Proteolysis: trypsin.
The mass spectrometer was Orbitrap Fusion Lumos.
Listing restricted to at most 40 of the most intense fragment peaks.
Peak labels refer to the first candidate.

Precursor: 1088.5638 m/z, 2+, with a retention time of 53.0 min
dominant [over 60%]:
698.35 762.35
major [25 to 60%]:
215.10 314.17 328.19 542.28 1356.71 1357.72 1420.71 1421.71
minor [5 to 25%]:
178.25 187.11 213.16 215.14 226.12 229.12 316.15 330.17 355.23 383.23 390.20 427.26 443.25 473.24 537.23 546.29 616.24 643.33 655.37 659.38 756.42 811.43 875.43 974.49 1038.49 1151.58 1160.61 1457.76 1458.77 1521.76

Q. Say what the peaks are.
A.
y4+: 390.20
y5+: 537.23
y7+: 762.35
y8+: 875.43
y9+: 1038.49
y10+: 1151.58
y13+: 1420.71
y14+: 1521.76
b2+: 215.10
b3+: 314.17
b4+: 427.26
b5+: 542.28
b6+: 655.37
b7+: 756.42
y3-NH3+: 316.15
y5-CH4SO+: 473.24
y7-CH4SO+: 698.35
y8-CH4SO+: 811.43
y9-CH4SO+: 974.49
y13-CH4SO+: 1356.71
y14-CH4SO+: 1457.76
a2+: 187.11
int(VL): 213.16
int(IT): 215.14
int(PQ): 226.12
int(LD): 229.12
int(VLD): 328.19
int(DIT): 330.17
int(PTAI): 383.23
int(LDIT): 443.25
int(PTAIY): 546.29
int(PQM[Oxidation]GGE): 616.24
int(PTAIYL): 659.38
y13-CH4SO+ isotope: 1357.72
y13+ isotope: 1421.71
y14-CH4SO+ isotope: 1458.77

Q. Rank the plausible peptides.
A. DVVLDITPTAIYLPQM[Oxidation]GGEK (secure, 99%)

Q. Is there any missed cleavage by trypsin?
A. No site was missed.

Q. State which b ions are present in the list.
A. b2, b3, b4, b5, b6 and b7.

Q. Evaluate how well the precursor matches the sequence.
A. Against the calculated m/z of 1088.5639, the error is -0.1 ppm.

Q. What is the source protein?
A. BACON domain-containing protein (CTM59_04120, A0A2M8TMX7), residues 116 to 135; it is shared, with other genes numbering 12.